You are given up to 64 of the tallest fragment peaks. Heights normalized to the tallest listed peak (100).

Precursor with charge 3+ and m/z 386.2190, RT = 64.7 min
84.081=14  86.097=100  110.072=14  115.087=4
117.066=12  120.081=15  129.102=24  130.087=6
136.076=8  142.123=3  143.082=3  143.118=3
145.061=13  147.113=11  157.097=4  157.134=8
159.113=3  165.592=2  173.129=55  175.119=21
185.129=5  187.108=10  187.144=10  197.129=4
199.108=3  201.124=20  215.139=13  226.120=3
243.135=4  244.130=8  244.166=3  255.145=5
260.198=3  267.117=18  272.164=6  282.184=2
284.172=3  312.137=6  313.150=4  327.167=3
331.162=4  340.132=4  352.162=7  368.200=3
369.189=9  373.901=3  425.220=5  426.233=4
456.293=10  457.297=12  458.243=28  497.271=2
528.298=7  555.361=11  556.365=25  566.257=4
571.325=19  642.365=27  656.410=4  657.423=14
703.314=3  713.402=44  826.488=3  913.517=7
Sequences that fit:
1) TLQTAAQ(-nh3)ATLR, probability 60%
Measured neutral mass: 1155.635 Da
Peak labels:
* 86.10 = imm. L/I
* 175.12 = y1
* 187.14 = a2
* 197.13 = b2-H2O
* 215.14 = b2
* 226.12 = int. TAA-H2O
* 244.13 = int. TAA
* 426.23 = b4-H2O
* 497.27 = b5-H2O
* 528.30 = y10²⁺
* 571.33 = y5
* 642.37 = y6
* 713.40 = y7

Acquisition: The analysed material came from Homo sapiens. Protein cleavage by trypsin. Instrument: Q Exactive HF (fragmentation by HCD).